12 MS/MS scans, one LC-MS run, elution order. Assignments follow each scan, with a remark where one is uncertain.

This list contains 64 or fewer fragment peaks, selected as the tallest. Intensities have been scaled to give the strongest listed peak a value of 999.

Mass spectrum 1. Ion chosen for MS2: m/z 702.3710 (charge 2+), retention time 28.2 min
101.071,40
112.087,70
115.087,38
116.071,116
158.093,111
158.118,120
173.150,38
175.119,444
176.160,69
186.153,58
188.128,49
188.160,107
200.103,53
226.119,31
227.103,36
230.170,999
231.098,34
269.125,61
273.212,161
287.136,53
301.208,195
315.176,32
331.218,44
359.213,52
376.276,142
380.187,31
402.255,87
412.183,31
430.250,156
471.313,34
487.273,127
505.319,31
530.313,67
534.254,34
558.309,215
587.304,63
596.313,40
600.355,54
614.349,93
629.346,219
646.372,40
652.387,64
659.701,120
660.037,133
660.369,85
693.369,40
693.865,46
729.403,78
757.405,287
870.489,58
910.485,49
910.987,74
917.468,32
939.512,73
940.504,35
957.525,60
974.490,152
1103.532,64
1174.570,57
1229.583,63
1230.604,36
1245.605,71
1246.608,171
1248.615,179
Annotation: 101.07: immonium Q, 112.09: immonium R-NH3, 158.09: y1-NH3, 175.12: y1, 200.10: AQ internal, 230.17: cleaved tag, 231.10: SE[Methyl] internal, 273.21: a1, 287.14: y2-NH3, 301.21: b1, 402.26: a2, 430.25: b2, 487.27: b3, 530.31: a4, 534.25: y4, 558.31: b4, 629.35: b5, 693.37: prec-H2O++, 693.87: prec-H2O++ iso1, 757.41: b6, 870.49: b7, 917.47: y8, 939.51: b8-H2O, 957.53: b8, 974.49: y9, 1103.53: y10
First choice: [TMT6plex]-AEGAAQLSE[Methyl]ER (80%); or [TMT6plex]-AEGAAQLSEE[Methyl]R (10%)
These differ only in where the modification sits.

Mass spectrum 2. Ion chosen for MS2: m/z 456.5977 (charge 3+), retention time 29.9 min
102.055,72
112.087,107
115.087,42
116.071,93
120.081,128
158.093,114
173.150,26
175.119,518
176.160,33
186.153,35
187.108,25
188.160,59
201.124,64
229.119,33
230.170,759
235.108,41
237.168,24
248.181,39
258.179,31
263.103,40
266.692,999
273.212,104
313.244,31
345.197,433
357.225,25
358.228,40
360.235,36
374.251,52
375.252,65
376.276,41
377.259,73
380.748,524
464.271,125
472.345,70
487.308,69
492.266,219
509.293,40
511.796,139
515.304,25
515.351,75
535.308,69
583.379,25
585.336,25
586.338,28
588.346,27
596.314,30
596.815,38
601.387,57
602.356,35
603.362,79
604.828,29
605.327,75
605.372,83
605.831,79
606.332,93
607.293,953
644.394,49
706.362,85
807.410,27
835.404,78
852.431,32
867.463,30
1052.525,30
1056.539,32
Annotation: 102.06: immonium E, 112.09: immonium R-NH3, 120.08: immonium F, 158.09: y1-NH3, 175.12: y1, 201.12: VE-CO internal, 229.12: VE internal, 230.17: cleaved tag, 235.11: FD-CO internal, 258.18: y2-NH3++, 263.10: FD internal, 266.69: y2++, 345.20: b1, 380.75: y4++, 464.27: a2, 487.31: EK[TMT6plex] internal, 492.27: b2, 511.80: y6++, 515.35: y2-NH3, 607.29: b3, 644.39: y3-NH3, 706.36: b4, 807.41: a5, 835.40: b5
First choice: [TMT6plex]-DFDVEK[TMT6plex]R selected as M+1 (99%)
Monoisotopic mass: 1365.7658 Da
Bond coverage: 6 of 6

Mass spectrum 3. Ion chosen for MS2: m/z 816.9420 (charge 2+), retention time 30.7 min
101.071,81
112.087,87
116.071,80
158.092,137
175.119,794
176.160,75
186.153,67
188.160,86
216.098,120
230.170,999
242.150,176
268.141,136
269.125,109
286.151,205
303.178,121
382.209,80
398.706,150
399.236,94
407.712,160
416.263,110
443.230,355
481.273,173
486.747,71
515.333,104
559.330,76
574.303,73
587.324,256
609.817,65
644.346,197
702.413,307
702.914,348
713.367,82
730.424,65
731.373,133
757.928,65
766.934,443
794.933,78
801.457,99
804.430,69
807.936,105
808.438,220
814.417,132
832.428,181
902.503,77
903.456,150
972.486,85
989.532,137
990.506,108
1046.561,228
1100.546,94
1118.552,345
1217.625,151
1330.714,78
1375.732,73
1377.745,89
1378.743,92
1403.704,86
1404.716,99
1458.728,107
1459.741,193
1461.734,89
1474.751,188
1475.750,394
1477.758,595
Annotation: 101.07: immonium Q, 112.09: immonium R-NH3, 158.09: y1-NH3, 175.12: y1, 216.10: SQ internal, 230.17: cleaved tag, 242.15: LQ internal, 286.15: y2-NH3, 303.18: y2, 399.24: y3-NH3, 416.26: y3, 443.23: b6-H2O++, 486.75: b7-H2O++, 515.33: y4, 559.33: a2, 587.32: b2, 644.35: b3, 713.37: b4-H2O, 730.42: y6, 731.37: b4, 801.46: y7, 804.43: a5, 807.94: prec-H2O++, 808.44: prec-NH3++, 814.42: b5-H2O, 832.43: b5, 902.50: y8, 903.46: b6, 972.49: b7-H2O, 989.53: y9, 990.51: b7, 1046.56: y10, 1100.55: b8-H2O, 1118.55: b8, 1217.63: b9, 1330.71: b10
First choice: [TMT6plex]-EK[Succinyl]GSTASQVLQR (90%)
Monoisotopic mass: 1631.8682 Da
Precursor error: +0.8 ppm
Bond coverage: 10 of 11

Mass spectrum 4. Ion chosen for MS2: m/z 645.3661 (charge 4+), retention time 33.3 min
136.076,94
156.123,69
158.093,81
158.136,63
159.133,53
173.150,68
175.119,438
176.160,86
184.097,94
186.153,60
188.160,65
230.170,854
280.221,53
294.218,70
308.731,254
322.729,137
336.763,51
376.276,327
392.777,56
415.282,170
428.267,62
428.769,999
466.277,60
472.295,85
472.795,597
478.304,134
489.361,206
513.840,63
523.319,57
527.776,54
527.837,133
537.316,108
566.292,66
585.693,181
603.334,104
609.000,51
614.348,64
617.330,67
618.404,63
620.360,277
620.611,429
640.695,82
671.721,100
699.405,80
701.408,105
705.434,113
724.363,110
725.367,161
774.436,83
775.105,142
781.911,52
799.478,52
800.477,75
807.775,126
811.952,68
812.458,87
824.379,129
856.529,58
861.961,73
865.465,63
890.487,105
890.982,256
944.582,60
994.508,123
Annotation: 136.08: immonium Y, 158.09: y1-NH3, 175.12: y1, 230.17: cleaved tag, 322.73: b2++, 428.77: b4++, 478.30: b5++, 527.84: b6++, 566.29: y3, 585.69: b10+++, 671.72: b12+++, 701.41: VK[TMT6plex]ED internal, 824.38: y5, 856.53: b4, 861.96: y11++
First choice: [TMT6plex]-GK[TMT6plex]PDVVVK[TMT6plex]EDEEYK[Succinyl]R (75%)

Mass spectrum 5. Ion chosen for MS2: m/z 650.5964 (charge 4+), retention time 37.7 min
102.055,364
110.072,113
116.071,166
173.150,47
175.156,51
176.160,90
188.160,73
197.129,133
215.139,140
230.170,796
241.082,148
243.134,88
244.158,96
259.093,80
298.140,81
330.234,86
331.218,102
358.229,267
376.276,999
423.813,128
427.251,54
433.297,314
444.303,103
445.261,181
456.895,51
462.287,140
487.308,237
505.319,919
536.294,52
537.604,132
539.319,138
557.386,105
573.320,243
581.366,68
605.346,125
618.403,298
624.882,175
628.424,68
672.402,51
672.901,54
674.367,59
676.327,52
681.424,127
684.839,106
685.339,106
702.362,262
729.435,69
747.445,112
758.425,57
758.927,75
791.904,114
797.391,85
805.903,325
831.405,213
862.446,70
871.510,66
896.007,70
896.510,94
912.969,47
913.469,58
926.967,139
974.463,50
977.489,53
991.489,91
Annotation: 102.06: immonium E, 110.07: immonium H, 215.14: LE-CO internal, 230.17: cleaved tag, 241.08: EE-H2O internal, 243.13: LE internal, 244.16: y2-H2O++, 259.09: EE internal, 330.23: a1, 358.23: b1, 376.28: y1, 427.25: b2-H2O, 445.26: b2, 456.90: b9+++, 487.31: y2-H2O, 505.32: y2, 536.29: HRLE internal, 537.60: b11+++, 573.32: b3, 618.40: y3, 674.37: a4, 676.33: b9-NH3++, 684.84: b9++, 685.34: b4-NH3, 702.36: b4, 729.44: y4-H2O, 747.45: y4, 797.39: b11-NH3++, 805.90: b11++, 831.41: b5, 862.45: b12++, 926.97: b13++, 974.46: b6, 991.49: b14++
First choice: [TMT6plex]-QSQEEE[Methyl]THRLEIEELEK[TMT6plex] (85%)
Monoisotopic mass: 2598.3543 Da
Precursor error: +0.9 ppm
Bond coverage: 13 of 16

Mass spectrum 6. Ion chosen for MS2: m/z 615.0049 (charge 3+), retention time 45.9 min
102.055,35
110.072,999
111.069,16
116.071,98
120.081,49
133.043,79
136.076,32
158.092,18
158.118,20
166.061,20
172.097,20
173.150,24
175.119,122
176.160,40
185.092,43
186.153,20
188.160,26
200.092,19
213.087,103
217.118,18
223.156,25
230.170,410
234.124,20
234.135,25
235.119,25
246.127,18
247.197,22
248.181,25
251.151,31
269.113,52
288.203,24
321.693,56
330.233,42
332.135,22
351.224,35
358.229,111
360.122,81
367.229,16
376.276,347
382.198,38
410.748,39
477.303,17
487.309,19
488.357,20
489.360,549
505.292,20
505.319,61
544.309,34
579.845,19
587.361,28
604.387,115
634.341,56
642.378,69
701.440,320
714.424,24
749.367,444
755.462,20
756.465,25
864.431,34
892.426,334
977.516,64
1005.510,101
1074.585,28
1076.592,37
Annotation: 102.06: immonium E, 110.07: immonium H, 120.08: immonium F, 185.09: PD-CO internal, 213.09: PD internal, 223.16: LH-CO internal, 230.17: cleaved tag, 235.12: HP internal, 251.15: LH internal, 330.23: a1, 351.22: y4++, 358.23: b1, 376.28: y1, 410.75: y5-H2O++, 477.30: a2, 489.36: y2, 587.36: y3-NH3, 604.39: y3, 634.34: b3, 701.44: y4, 749.37: b4, 864.43: a5, 892.43: b5, 977.52: a6, 1005.51: b6
First choice: [TMT6plex]-QFEDE[Methyl]LHPDLK[TMT6plex] (90%)
Monoisotopic mass: 1841.9929 Da
Precursor error: -0.0 ppm
Bond coverage: 9 of 10

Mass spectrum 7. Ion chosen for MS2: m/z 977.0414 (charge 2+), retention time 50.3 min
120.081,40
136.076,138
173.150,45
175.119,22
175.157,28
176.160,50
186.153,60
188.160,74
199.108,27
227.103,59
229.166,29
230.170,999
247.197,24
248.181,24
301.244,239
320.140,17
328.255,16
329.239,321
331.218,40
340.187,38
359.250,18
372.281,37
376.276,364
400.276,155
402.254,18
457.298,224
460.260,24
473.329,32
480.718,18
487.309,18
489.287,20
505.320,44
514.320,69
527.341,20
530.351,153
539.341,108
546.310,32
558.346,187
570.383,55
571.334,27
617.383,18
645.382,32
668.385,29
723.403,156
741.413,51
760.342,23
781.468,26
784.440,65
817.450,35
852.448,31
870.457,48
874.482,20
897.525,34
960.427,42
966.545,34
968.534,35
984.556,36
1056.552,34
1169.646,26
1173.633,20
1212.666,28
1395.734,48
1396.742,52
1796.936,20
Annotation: 136.08: immonium Y, 199.11: TP internal, 227.10: PE internal, 230.17: cleaved tag, 301.24: a1, 329.24: b1, 340.19: PEL internal, 359.25: y1-NH3, 372.28: a2, 376.28: y1, 400.28: b2, 457.30: b3, 530.35: a4, 539.34: y2, 558.35: b4, 723.40: y3-H2O, 741.41: y3, 784.44: b6, 852.45: y4-H2O, 870.46: y4, 897.53: b7, 966.55: b8-H2O, 968.53: prec-NH3++, 984.56: b8, 1056.55: y6, 1169.65: y7, 1212.67: b10, 1395.73: y9, 1396.74: b11-H2O
First choice: [TMT6plex]-VAGTPELSVEW[Oxidation]YK[TMT6plex] (90%)
Monoisotopic mass: 1952.0661 Da
Precursor error: +1.1 ppm
Bond coverage: 11 of 12

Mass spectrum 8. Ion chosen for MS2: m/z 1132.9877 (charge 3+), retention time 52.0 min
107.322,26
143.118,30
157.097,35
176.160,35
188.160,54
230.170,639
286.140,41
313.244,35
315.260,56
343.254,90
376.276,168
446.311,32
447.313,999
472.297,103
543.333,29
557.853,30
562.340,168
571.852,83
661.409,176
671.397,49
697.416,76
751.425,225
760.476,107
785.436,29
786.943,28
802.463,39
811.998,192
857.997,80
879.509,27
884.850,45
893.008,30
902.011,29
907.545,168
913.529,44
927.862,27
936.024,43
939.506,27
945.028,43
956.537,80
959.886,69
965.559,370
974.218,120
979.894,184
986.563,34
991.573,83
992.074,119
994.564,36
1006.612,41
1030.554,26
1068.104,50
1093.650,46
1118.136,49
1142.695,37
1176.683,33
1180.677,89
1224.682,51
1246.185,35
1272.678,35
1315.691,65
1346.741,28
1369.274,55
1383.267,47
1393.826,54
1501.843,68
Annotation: 230.17: cleaved tag, 286.14: VDA internal, 376.28: y1, 447.31: y2, 562.34: y3, 661.41: y4, 760.48: y5, 907.55: y6, 939.51: b6-NH3, 956.54: b6, 1006.61: y7, 1093.65: y8, 1180.68: y9, 1501.84: b21-H2O++
First choice: [TMT6plex]-ERIEAQN[Deamidated]K[TMT6plex]PFDAK[TMT6plex]SSVFVVDAK[TMT6plex] selected as M+1 (45%); or [TMT6plex]-ERIEAQNK[TMT6plex]PFDAK[TMT6plex]SSVFVVDAK[TMT6plex] selected as M+2 (40%)
The extra dalton could be deamidation or an isotope peak.

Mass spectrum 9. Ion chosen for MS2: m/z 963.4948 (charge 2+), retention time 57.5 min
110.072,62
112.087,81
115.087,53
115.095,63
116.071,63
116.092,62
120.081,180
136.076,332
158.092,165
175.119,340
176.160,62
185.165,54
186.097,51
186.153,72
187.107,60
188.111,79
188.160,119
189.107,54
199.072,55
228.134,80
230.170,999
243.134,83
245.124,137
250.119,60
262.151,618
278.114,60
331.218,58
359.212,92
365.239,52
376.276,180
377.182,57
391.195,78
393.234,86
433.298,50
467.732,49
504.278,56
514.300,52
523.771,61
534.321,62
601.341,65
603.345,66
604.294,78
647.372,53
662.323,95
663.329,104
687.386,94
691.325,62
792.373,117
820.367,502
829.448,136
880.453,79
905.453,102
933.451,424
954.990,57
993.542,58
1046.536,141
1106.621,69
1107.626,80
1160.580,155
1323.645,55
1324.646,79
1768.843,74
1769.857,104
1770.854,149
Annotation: 112.09: immonium R-NH3, 136.08: immonium Y, 158.09: y1-NH3, 175.12: y1, 228.13: IN internal, 230.17: cleaved tag, 243.13: EI internal, 245.12: y2-NH3, 250.12: NY-CO internal, 262.15: y2, 278.11: NY internal, 365.24: a1, 377.18: NYV internal, 391.20: y3, 393.23: b1, 504.28: y4, 603.35: y5, 604.29: b4, 663.33: a5, 691.33: b5, 792.37: a6, 820.37: b6, 880.45: y7, 905.45: a7, 933.45: b7, 954.99: prec-NH3++, 993.54: y8, 1046.54: b8, 1106.62: y9, 1107.63: y9 iso1, 1160.58: b9, 1323.65: b10, 1324.65: b10 iso1
First choice: [TMT6plex]-YD[Dehydrated]GGSEIINYVLESR (85%)
Monoisotopic mass: 1924.9733 Da
Precursor error: +0.9 ppm
Bond coverage: 12 of 14

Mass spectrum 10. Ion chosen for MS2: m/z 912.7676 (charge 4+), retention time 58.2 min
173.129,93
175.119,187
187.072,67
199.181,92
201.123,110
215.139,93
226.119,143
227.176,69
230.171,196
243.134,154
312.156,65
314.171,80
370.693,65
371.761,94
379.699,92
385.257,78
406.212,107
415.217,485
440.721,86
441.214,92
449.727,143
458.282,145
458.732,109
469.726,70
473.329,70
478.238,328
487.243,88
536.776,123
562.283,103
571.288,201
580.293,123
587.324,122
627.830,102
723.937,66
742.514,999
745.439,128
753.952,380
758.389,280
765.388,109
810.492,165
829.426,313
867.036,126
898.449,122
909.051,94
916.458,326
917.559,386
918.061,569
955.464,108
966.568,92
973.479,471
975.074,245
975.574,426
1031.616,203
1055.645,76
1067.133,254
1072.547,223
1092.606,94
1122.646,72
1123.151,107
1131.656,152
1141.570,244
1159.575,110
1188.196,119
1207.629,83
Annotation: nothing assigned
First choice: unidentified

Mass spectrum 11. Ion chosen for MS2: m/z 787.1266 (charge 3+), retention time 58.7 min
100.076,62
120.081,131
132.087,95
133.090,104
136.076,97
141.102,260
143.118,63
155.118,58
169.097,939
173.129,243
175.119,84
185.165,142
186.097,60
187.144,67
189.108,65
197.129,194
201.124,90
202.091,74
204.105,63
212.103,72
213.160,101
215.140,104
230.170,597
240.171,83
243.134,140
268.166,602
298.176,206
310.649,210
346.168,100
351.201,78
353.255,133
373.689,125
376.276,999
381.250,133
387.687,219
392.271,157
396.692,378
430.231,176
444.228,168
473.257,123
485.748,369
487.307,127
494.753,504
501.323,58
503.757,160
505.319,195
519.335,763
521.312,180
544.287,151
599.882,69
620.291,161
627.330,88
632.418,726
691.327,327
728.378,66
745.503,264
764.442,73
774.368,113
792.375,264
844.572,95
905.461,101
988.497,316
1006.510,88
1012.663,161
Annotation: 230.17: cleaved tag, 268.17: PAV internal, 376.28: y1, 381.25: PAVI internal, 473.26: b2, 501.32: y2-H2O, 519.34: y2, 620.29: b3, 627.33: b4-CH4SO, 632.42: y3, 691.33: b4, 728.38: b5-CH4SO, 745.50: y4, 774.37: b5-H2O, 792.38: b5, 844.57: y5, 905.46: b6, 988.50: b7-H2O, 1006.51: b7, 1012.66: y7
First choice: [TMT6plex]-ENM[Oxidation]ATLTVLEPAVIIE[Methyl]K[TMT6plex] (90%)
Monoisotopic mass: 2358.3486 Da
Precursor error: +4.0 ppm
Bond coverage: 12 of 16

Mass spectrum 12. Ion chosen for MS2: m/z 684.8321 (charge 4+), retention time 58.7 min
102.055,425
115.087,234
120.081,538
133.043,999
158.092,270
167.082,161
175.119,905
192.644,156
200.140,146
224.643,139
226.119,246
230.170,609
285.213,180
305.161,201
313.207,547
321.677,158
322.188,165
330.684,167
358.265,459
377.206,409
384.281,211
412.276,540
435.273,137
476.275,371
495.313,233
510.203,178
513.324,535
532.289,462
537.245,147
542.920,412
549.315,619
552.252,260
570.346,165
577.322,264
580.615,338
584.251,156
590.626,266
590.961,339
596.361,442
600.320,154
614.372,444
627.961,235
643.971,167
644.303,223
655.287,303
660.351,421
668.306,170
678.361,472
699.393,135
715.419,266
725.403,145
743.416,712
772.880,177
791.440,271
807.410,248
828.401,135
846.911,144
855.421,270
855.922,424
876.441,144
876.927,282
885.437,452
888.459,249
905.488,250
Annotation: nothing assigned
First choice: no confident match

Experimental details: Sample origin: Mus musculus. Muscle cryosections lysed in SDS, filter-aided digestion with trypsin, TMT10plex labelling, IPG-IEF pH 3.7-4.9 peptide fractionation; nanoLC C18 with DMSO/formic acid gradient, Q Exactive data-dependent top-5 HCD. The digestion used trypsin. Spectra were recorded on Q Exactive using HCD fragmentation.